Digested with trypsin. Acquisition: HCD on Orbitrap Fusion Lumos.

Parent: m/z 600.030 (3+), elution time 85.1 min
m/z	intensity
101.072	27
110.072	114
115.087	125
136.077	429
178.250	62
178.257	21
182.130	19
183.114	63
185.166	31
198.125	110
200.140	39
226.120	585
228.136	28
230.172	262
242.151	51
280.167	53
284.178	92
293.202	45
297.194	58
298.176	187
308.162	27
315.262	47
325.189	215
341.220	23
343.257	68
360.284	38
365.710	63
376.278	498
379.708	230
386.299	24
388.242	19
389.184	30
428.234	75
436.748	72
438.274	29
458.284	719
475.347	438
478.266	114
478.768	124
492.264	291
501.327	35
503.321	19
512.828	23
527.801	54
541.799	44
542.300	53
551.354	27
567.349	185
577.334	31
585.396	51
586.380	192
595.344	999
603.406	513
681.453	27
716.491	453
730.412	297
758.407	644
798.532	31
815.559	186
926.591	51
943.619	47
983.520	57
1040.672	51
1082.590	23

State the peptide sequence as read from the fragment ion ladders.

Precursor record: m/z 600.030 | charge 3+ | neutral mass 1797.068 Da.

y series from the C-terminal end, starting value H2O + H+ (19.018):
y1 376.278: +357.260 = K(+229.16)
y2 475.347: +99.069 = V
y3 603.406: +128.059 = Q
y4 716.491: +113.085 = L/I
y5 815.559: +99.068 = V
y6 943.619: +128.060 = Q
y7 1040.672: +97.053 = P
From the final y ion to the full peptide (MH+): 757.40 = residues not identified by this step

b ions read from the N-terminal end; the starting point is a proton (1.007):
b1 343.257: +342.250 = L/I with the terminal +229.16
b2 458.284: +115.027 = D
b3 595.344: +137.060 = H
b4 758.407: +163.063 = Y
b6 983.520: +225.113 = maybe P + Q; order not shown
b7 1082.590: +99.070 = V

So the match is [TMT6plex]-LDHYPQVIQVK[TMT6plex], and its mass works out to 1797.055 Da. The mass differences alone cannot distinguish L from I.

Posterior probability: 99%
Fragment matches:
* 595.34 = b3
* 458.28 = b2
* 758.41 = b4
* 226.12 = int(PQ)
* 603.41 = y3
* 376.28 = y1
* 716.49 = y4
* 475.35 = y2
* 136.08 = imm. Y
* 730.41 = a4
* 492.26 = b6++
* 230.17 = whole tag
* 379.71 = b4++
* 325.19 = int(PQV)
* 586.38 = y3-NH3
* 298.18 = b3++
* 815.56 = y5
* 567.35 = a3
* 110.07 = imm. H
* 198.13 = int(PQ-CO)
* 428.23 = b5++
* 343.26 = b1
* 983.52 = b6
* 542.30 = b7++ isotope
* 242.15 = int(IQ)
* 1040.67 = y7
* 585.40 = y3-H2O
* 926.59 = y6-NH3
* 943.62 = y6
* 315.26 = a1
* 541.80 = b7++
* 200.14 = int(QV-CO)
* 798.53 = y5-NH3
* 577.33 = b3-H2O
* 389.18 = int(YPQ)
* 438.27 = int(PQVI)
* 228.14 = int(QV)
* 101.07 = imm. Q
* 341.22 = int(QVI)
* 1082.59 = b7